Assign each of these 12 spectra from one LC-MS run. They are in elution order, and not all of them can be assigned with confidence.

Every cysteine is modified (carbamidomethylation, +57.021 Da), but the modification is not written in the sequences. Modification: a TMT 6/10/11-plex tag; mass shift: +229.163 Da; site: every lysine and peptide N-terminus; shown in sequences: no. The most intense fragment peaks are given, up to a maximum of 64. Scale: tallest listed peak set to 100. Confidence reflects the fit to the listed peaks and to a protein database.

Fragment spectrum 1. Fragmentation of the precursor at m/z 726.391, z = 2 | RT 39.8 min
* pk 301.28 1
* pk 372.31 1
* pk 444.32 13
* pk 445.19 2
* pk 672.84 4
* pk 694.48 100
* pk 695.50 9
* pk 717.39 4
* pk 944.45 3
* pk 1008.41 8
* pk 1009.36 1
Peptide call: AVAM(+15.99)SSTDGLVR (60%)
Annotated peaks: 444.32 is y4, 301.28 is b1, 1008.41 is b8, 372.31 is a2, 717.39 is precursor-H2O^2, 445.19 is y4 isotope, 1009.36 is b8 isotope

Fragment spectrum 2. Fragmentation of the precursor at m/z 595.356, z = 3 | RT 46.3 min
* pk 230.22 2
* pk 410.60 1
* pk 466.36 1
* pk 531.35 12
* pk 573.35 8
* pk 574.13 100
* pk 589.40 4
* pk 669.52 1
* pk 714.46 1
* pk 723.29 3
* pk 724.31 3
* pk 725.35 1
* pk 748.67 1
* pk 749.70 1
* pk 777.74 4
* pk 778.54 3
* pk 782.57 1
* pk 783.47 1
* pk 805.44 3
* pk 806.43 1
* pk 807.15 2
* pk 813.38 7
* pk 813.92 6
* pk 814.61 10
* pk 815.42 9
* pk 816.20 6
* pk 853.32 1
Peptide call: unassigned

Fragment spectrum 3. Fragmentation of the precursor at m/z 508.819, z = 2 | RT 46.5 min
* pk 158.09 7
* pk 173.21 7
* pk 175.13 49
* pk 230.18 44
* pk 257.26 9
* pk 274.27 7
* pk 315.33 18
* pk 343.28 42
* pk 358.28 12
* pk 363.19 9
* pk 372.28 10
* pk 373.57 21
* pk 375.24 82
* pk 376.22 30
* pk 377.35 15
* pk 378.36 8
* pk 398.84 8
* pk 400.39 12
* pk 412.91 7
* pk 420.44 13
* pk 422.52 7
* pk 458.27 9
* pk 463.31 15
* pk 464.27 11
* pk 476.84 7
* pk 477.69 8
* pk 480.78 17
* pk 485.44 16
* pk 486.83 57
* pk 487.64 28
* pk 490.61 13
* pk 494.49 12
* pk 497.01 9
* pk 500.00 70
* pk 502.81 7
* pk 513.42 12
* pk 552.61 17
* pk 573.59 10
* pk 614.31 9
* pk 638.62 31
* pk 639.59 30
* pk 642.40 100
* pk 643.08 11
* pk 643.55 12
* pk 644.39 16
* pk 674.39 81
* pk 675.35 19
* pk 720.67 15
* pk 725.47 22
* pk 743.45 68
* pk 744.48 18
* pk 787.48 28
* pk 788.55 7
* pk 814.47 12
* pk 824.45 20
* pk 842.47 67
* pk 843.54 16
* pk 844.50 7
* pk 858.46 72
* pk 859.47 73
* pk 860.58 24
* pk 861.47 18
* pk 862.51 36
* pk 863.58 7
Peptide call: IGIETVR (85%)
Monoisotopic mass: 1015.6229 Da
Bonds covered: 6 of 6
Source protein: Light-independent protochlorophyllide reductase subunit N (chlN, B1X5U4)
Residues the ladder does not order: none
Annotated peaks: 175.13 is y1, 274.27 is y2, 375.24 is y3, 674.39 is y6, 343.28 is b1, 400.39 is b2, 513.42 is b3, 642.40 is b4, 743.45 is b5, 842.47 is b6, 158.09 is y1-NH3, 725.47 is b5-H2O, 824.45 is b6-H2O, 315.33 is a1, 372.28 is a2, 485.44 is a3, 500.00 is precursor-H2O^2, 376.22 is y3 isotope, 675.35 is y6 isotope, 744.48 is b5 isotope, 843.54 is b6 isotope

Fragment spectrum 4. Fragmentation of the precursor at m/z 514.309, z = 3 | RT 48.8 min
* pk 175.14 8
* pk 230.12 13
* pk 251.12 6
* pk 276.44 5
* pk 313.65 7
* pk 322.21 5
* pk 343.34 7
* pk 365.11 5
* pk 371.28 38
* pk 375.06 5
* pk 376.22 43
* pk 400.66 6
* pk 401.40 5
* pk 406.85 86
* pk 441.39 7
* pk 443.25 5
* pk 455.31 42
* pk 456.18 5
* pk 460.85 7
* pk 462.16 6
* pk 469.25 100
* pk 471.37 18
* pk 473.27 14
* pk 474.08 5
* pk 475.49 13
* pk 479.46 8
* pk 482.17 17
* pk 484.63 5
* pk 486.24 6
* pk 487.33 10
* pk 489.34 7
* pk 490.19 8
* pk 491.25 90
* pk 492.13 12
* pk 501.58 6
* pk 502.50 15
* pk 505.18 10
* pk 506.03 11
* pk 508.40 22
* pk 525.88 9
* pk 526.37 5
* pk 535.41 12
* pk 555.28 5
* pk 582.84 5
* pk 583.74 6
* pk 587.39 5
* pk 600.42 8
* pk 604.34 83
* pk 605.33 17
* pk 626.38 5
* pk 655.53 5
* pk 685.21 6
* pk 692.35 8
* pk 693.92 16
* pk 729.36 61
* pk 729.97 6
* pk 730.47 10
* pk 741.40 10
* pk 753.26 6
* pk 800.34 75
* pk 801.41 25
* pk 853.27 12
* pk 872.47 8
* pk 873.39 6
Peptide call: GTVIEAHLDK (95%)
Monoisotopic mass: 1539.9026 Da
Bonds covered: 7 of 9
Residues the ladder does not order: G1-V3
Annotated peaks: 376.22 is y1, 491.25 is y2, 604.34 is y3, 741.40 is y4, 371.28 is y4^2, 406.85 is y5^2, 471.37 is y6^2, 487.33 is b3, 600.42 is b4, 729.36 is b5, 800.34 is b6, 400.66 is b6^2, 525.88 is b8^2, 473.27 is y2-H2O, 469.25 is b7^2 or b3-H2O, 508.40 is precursor-H2O^3, 474.08 is y2-H2O isotope, 492.13 is y2 isotope, 605.33 is y3 isotope, 801.41 is b6 isotope

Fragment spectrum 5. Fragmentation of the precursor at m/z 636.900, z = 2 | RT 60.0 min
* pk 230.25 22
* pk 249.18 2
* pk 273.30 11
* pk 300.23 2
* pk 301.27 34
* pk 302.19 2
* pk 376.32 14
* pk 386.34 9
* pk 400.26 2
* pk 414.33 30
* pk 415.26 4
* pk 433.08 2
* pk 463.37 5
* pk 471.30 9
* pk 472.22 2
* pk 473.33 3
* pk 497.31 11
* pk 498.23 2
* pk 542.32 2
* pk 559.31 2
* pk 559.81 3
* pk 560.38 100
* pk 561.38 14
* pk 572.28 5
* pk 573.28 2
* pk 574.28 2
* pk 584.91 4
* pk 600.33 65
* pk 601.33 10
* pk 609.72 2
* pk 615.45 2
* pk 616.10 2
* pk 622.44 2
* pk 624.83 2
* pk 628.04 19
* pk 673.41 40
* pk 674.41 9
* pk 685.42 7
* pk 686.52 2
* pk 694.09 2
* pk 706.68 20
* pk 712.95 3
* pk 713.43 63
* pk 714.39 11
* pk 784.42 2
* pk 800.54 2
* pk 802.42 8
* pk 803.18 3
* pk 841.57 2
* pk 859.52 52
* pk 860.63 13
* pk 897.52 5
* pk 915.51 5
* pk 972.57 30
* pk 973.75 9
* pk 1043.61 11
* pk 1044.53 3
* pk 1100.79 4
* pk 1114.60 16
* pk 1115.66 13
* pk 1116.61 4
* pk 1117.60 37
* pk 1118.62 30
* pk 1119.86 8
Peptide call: AIGELPSK (99%)
Monoisotopic mass: 1271.7855 Da
Bonds covered: 7 of 7
Source protein: 50S ribosomal protein L10 (rplJ, B1X4C7)
Residues the ladder does not order: none
Annotated peaks: 376.32 is y1, 463.37 is y2, 560.38 is y3, 673.41 is y4, 802.42 is y5, 859.52 is y6, 972.57 is y7, 301.27 is b1, 414.33 is b2, 471.30 is b3, 600.33 is b4, 713.43 is b5, 897.52 is b7, 542.32 is y3-H2O, 841.57 is y6-H2O, 273.30 is a1, 386.34 is a2, 572.28 is a4, 685.42 is a5, 628.04 is precursor-H2O^2, 415.26 is b2 isotope, 472.22 is b3 isotope, 561.38 is y3 isotope, 601.33 is b4 isotope, 674.41 is y4 isotope, 714.39 is b5 isotope, 860.63 is y6 isotope, 973.75 is y7 isotope

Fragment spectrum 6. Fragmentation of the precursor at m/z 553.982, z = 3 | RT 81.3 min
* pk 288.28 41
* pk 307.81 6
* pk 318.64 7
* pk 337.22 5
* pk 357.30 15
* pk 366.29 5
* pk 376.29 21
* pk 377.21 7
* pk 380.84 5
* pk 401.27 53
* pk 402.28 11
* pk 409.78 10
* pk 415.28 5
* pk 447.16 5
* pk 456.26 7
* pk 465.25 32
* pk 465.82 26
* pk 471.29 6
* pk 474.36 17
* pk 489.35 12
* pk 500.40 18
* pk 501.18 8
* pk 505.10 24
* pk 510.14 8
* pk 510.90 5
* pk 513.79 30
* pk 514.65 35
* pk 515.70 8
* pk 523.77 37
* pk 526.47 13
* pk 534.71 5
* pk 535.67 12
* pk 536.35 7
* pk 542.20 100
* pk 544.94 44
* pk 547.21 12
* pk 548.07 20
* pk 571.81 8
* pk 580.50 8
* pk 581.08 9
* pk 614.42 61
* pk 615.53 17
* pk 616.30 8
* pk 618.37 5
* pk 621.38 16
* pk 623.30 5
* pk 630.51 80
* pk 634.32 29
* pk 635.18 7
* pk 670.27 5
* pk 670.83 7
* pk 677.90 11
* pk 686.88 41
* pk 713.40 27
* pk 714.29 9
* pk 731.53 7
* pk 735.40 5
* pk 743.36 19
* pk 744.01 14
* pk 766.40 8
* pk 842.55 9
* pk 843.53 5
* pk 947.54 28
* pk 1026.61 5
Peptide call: LGM(+15.99)SPSEVNVIIR (99%)
Monoisotopic mass: 1658.9228 Da
Bonds covered: 10 of 12
Source protein: UspA domain-containing protein (PCC_0638, B1X544)
Residues the ladder does not order: L1-M3
Annotated peaks: 288.28 is y2, 401.27 is y3, 500.40 is y4, 614.42 is y5, 307.81 is y5^2, 357.30 is y6^2, 842.55 is y7, 465.25 is y8^2, 1026.61 is y9, 513.79 is y9^2, 547.21 is b3, 634.32 is b4, 731.53 is b5, 409.78 is b6^2, 947.54 is b7, 474.36 is b7^2, 523.77 is b8^2, 581.08 is b9^2, 630.51 is b10^2, 686.88 is b11^2, 743.36 is b12^2, 456.26 is y8-H2O^2, 571.81 is b9-H2O^2, 621.38 is b10-H2O^2, 677.90 is b11-H2O^2, 713.40 is y6 or b5-H2O, 548.07 is precursor-H2O^3, 402.28 is y3 isotope, 615.53 is y5 isotope, 635.18 is b4 isotope, 843.53 is y7 isotope

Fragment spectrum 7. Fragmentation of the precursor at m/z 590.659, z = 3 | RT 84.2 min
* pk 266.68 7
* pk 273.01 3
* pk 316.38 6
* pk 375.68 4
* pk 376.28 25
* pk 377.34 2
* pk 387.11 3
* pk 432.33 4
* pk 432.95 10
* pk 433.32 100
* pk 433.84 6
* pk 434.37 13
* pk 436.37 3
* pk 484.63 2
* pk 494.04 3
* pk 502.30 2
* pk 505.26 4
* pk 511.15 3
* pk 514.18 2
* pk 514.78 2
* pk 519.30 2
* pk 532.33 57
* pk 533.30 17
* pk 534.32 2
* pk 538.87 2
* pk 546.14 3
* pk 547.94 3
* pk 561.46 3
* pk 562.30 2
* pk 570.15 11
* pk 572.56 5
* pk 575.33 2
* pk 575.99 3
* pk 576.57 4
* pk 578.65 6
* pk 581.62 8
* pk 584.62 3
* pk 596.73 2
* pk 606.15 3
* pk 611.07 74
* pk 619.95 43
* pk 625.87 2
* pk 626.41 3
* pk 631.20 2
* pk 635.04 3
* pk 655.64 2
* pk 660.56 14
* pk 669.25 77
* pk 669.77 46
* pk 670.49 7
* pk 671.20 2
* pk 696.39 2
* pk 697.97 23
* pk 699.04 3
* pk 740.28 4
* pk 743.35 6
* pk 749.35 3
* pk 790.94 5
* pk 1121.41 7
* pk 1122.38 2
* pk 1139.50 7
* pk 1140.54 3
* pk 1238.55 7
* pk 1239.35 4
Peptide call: unknown

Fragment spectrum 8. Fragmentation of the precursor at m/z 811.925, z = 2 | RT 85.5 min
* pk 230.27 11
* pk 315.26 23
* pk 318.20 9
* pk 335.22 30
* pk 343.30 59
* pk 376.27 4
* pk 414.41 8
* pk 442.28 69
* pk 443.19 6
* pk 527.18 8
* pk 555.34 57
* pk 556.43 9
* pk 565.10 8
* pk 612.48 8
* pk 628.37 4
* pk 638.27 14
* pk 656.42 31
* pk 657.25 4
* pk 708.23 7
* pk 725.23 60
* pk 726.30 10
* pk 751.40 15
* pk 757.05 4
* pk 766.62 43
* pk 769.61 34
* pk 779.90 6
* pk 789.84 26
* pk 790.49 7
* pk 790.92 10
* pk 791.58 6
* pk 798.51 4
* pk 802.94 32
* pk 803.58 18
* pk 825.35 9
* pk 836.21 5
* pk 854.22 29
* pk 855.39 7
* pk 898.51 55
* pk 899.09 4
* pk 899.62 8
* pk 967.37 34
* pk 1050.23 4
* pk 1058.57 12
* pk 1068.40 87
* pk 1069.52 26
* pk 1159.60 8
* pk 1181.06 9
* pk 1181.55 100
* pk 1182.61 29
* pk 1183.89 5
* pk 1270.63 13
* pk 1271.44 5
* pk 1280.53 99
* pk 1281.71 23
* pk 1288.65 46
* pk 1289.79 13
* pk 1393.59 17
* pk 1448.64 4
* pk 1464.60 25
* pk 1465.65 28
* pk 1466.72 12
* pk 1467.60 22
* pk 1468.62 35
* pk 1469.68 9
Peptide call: LVITLECTECR (99%)
Monoisotopic mass: 1621.8371 Da
Bonds covered: 10 of 10
Residues the ladder does not order: none
Annotated peaks: 335.22 is y2, 565.10 is y4, 725.23 is y5, 854.22 is y6, 967.37 is y7, 1068.40 is y8, 1181.55 is y9, 1280.53 is y10, 343.30 is b1, 442.28 is b2, 555.34 is b3, 656.42 is b4, 769.61 is b5, 898.51 is b6, 1058.57 is b7, 1159.60 is b8, 1288.65 is b9, 1448.64 is b10, 708.23 is y5-NH3, 836.21 is y6-H2O, 638.27 is b4-H2O, 751.40 is b5-H2O, 1270.63 is b9-H2O, 315.26 is a1, 414.41 is a2, 628.37 is a4, 802.94 is precursor-H2O^2, 443.19 is b2 isotope, 556.43 is b3 isotope, 657.25 is b4 isotope, 726.30 is y5 isotope, 855.39 is y6 isotope, 1069.52 is y8 isotope, 1182.61 is y9 isotope, 1271.44 is b9-H2O isotope, 1281.71 is y10 isotope, 1289.79 is b9 isotope

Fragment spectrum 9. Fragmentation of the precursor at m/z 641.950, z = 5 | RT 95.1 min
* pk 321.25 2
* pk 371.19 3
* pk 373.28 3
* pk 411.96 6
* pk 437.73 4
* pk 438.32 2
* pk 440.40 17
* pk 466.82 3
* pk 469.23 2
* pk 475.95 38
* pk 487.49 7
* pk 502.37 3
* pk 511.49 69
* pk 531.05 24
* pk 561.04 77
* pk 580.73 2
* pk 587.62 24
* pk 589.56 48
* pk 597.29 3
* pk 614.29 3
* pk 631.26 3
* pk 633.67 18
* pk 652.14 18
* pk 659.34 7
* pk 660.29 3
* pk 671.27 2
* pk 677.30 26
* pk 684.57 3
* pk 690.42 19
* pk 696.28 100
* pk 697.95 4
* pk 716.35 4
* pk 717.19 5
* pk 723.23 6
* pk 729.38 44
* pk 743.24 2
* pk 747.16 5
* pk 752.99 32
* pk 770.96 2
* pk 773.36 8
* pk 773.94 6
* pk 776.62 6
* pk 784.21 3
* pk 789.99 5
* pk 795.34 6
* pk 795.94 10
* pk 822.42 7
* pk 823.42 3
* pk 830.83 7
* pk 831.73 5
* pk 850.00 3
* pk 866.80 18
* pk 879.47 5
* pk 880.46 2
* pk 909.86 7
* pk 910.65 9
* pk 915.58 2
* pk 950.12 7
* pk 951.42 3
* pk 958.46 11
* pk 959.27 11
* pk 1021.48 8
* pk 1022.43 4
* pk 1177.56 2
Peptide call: GLTTGYGAAVGLPSADNEELSVENVKR (99%)
Monoisotopic mass: 3204.7032 Da
Bonds covered: 14 of 26
Source protein: Photosystem II manganese-stabilizing protein (psbO, A1XYU1)
Residues the ladder does not order: G1-G5, A15-E18, S21-V22, E23-R27
Annotated peaks: 437.73 is y5^2, 531.05 is y7^2, 587.62 is y8^2, 652.14 is y9^2, 866.80 is y13^2, 909.86 is y14^2, 958.46 is y15^2, 677.30 is y16^3, 696.28 is y17^3, 752.99 is y19^3, 659.34 is b5, 822.42 is b6, 879.47 is b7, 440.40 is b7^2, 475.95 is b8^2, 1021.48 is b9, 511.49 is b9^2, 561.04 is b10^2, 1177.56 is b11, 589.56 is b11^2, 633.67 is y15-H2O^3 or y15-NH3^3, 729.38 is y18^3 or b14-H2O^2, 773.36 is b15^2 or y11^2, 660.29 is b5 isotope, 823.42 is b6 isotope, 880.46 is b7 isotope, 1022.43 is b9 isotope

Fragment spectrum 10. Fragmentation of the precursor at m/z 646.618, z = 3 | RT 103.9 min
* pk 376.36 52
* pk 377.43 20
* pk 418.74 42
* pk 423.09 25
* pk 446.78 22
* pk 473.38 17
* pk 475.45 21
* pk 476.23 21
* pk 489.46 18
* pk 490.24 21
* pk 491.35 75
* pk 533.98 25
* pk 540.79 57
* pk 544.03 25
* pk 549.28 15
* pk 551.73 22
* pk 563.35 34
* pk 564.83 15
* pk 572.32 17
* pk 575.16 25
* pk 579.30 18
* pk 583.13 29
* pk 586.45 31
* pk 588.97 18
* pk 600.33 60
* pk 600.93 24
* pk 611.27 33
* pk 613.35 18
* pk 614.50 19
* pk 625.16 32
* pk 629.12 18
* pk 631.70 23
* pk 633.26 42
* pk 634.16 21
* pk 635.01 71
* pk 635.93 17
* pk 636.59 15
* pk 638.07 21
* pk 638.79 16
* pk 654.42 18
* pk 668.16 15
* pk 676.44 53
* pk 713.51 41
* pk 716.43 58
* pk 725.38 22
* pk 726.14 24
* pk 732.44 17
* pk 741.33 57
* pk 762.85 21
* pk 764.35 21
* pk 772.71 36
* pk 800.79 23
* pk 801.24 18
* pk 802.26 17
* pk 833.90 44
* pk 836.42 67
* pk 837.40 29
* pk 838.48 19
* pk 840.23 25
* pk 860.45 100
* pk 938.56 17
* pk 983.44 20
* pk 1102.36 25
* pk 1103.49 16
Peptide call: FWICFDNDSM(+15.99)DSR (80%)
Annotated peaks: 611.27 is y5, 1102.36 is y9, 551.73 is y9^2, 631.70 is y10^2, 563.35 is b2, 676.44 is b3, 836.42 is b4, 983.44 is b5, 540.79 is b6-H2O^2, 837.40 is b4 isotope, 1103.49 is y9 isotope

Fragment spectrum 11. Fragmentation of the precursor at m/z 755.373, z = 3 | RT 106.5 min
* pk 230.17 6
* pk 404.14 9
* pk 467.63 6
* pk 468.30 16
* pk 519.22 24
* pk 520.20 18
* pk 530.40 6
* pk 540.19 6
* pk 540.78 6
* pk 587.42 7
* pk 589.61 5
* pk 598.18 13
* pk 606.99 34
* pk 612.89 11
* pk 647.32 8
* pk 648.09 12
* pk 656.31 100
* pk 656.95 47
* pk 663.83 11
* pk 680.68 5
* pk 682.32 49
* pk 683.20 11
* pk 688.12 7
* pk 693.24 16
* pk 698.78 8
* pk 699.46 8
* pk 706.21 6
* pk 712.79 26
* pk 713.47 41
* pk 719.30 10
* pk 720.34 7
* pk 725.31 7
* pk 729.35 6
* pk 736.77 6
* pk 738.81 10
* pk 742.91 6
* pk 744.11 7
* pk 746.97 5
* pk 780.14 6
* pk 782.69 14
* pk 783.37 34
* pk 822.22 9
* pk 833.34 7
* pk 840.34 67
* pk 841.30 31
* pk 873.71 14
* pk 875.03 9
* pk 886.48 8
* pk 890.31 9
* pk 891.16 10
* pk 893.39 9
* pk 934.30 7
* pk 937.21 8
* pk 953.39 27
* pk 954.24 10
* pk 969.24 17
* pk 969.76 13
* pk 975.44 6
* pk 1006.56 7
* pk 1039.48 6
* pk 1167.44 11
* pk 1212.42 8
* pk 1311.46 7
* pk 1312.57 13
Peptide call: GLTFANTYDVISAYDNDR (99%)
Monoisotopic mass: 2263.0960 Da
Bonds covered: 9 of 17
Source protein: DNA-directed RNA polymerase subunit beta' (rpoC1, B1X3M9)
Residues the ladder does not order: G1-A5, T7-Y8, S12-A13, N16-R18
Annotated peaks: 404.14 is y3, 519.22 is y4, 682.32 is y5, 840.34 is y7, 953.39 is y8, 1167.44 is y10, 719.30 is b5, 833.34 is b6, 606.99 is b9^2, 656.31 is b10^2, 712.79 is b11^2, 822.22 is y7-H2O, 1312.57 is y11-H2O, 647.32 is b10-H2O^2, 783.37 is b13-H2O^2, 683.20 is y5 isotope, 841.30 is y7 isotope, 954.24 is y8 isotope

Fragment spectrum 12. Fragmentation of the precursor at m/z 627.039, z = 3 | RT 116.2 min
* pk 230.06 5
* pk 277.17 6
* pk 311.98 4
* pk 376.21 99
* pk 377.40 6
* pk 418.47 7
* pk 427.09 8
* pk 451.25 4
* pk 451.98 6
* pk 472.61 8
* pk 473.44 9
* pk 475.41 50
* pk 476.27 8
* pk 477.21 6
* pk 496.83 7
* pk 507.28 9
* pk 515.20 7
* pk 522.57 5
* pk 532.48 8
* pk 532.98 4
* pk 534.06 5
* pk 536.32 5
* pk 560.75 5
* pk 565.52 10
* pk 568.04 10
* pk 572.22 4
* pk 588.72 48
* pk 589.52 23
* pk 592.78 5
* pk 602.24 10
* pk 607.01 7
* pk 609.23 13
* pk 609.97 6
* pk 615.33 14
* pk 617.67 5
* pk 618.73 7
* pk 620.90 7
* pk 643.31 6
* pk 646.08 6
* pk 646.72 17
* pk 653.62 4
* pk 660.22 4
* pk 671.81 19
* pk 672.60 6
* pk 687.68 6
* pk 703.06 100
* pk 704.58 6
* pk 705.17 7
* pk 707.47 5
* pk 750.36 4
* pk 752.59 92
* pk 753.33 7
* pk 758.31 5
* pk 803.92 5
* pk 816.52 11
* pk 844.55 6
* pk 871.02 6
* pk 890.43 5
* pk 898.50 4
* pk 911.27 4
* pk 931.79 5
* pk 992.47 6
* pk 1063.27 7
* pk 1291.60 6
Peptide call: LYM(+15.99)PIEALDLVK (98%)
Monoisotopic mass: 1878.0942 Da
Bonds covered: 8 of 11
Source protein: Ribosomal protein (rpl1, B1X4C8)
Residues the ladder does not order: L1-Y2, M3-P4, I5-E6
Annotated peaks: 376.21 is y1, 475.41 is y2, 816.52 is y5, 565.52 is y8^2, 687.68 is y10^2, 750.36 is b4, 992.47 is b6, 496.83 is b6^2, 532.48 is b7^2, 588.72 is b8^2, 1291.60 is b9, 646.72 is b9^2, 703.06 is b10^2, 752.59 is b11^2, 377.40 is y1 isotope, 476.27 is y2 isotope

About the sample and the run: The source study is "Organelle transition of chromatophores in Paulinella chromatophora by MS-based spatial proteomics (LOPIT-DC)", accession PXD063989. organism=Paulinella chromatophora. Spatial proteomics (LOPIT-DC) of the amoeba Paulinella chromatophora to map protein localisation, including the recently acquired photosynthetic chromatophore organelle. Four independent cultures were lysed and fractionated by differential ultracentrifugation into 10 fractions plus whole cell lysate, which were TMT-labelled and pooled per replicate. Experimental condition: material: cells; channels: 10 differential centrifugation fractions plus whole cell lysate. Protein digestion was performed with trypsin. Instrument used: Orbitrap Fusion Lumos. Fragmentation used: CID. The fragment scans are low resolution (about ±0.5 m/z).